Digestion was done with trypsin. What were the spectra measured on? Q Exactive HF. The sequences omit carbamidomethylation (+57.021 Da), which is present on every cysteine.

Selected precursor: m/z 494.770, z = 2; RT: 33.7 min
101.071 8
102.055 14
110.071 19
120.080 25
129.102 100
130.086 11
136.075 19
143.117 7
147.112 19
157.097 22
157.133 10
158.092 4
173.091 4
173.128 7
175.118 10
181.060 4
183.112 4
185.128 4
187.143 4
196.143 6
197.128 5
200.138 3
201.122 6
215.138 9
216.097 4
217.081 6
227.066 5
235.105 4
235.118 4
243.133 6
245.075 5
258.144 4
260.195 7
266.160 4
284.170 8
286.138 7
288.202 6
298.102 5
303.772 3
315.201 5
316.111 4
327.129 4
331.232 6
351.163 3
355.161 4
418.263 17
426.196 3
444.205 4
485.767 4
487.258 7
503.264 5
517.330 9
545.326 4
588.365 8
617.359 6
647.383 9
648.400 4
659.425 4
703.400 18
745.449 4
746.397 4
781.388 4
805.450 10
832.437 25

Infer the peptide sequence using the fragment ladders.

Taking the precursor at m/z 494.770 with its charge of 2+, we get a neutral mass of 987.525 Da.

y series (read from the C-terminus; start 19.018, water plus a proton):
y1 147.112: +128.094 = K
y2 260.195: +113.083 = L/I
y3 331.232: +71.037 = A
y4 418.263: +87.031 = S
y5 517.330: +99.067 = V
y6 588.365: +71.035 = A
y7 703.400: +115.035 = D
y8 832.437: +129.037 = E
Spacing between the final y ion and MH+: 156.10 = tentatively R, or G + V, order unknown

From the N-terminus, the b series, with one proton (1.007) as its origin:
b? 157.097: +156.090 = tentatively R, or G + V, order unknown
b? 286.138: +129.041 = E

Reading, N- to C-terminus: (156.090 Da)EDAVSALK (unresolved stretches are given as masses). L = Leu or Ile.

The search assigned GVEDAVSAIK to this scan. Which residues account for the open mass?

- GV: calculated 156.090, observed 156.090
Calculated mass 987.524 Da; observed 987.525 Da.

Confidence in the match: confident, 99%
Fragment annotation: 102.06 [Imm-E]; 129.10 [a2]; 130.09 [y1-17]; 147.11 [y1]; 157.10 [b2]; 157.13 [int(AI-28)]; 185.13 [int(AI)]; 217.08 [int(ED-28)]; 227.07 [int(ED-18)]; 245.08 [int(ED)]; 258.14 [a3]; 260.20 [y2]; 286.14 [b3]; 298.10 [int(EDA-18)]; 316.11 [int(EDA)]; 331.23 [y3]; 418.26 [y4]; 485.77 [precursor-18^2+]; 517.33 [y5]; 588.37 [y6]; 703.40 [y7]; 832.44 [y8]